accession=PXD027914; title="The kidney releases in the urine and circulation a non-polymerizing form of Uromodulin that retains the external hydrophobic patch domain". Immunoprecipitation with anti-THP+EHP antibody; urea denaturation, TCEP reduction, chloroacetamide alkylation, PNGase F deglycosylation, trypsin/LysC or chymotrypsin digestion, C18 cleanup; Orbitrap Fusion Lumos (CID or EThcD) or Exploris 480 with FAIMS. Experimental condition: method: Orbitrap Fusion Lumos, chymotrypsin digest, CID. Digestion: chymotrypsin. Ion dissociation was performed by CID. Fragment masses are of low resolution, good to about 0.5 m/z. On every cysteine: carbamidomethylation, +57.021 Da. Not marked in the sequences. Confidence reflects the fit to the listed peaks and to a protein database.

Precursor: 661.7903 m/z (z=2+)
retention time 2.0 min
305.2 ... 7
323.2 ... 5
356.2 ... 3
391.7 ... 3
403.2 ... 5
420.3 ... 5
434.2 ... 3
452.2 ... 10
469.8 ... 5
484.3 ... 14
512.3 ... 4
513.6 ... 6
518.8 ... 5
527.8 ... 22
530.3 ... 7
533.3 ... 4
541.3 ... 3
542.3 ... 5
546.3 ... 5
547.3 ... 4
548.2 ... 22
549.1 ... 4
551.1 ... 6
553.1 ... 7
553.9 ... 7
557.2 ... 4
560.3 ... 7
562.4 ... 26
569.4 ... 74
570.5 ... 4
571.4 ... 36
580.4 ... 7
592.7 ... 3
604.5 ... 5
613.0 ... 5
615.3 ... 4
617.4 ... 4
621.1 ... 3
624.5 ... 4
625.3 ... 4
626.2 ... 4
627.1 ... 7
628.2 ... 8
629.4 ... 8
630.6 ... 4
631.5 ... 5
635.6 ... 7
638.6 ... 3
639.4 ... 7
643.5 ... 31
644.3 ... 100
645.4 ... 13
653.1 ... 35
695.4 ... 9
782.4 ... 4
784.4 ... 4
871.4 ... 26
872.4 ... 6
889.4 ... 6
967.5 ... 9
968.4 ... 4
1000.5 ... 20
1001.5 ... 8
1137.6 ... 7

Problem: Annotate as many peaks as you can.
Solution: 356.2 = y3; 484.3 = y4; 541.3 = y5; 784.4 = y7; 871.4 = y8; 1000.5 = y9; 1137.6 = y10; 569.4 = y10++; 323.2 = b3; 452.2 = b4; 695.4 = b6; 782.4 = b7; 967.5 = b9; 527.8 = b10++; 571.4 = b11++; 305.2 = b3-H2O; 434.2 = b4-H2O; 562.4 = b11-H2O++; 653.1 = prec-H2O++; 872.4 = y8 iso1; 968.4 = b9 iso1; 1001.5 = y9 iso1

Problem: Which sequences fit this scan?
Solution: GQHESRSGQSSY 99%

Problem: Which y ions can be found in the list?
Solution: y3, y4, y5, y7, y8, y9 and y10.

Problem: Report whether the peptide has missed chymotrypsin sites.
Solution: No, none.

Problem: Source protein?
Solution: Filaggrin-2 (FLG2, Q5D862), residues 607 to 618.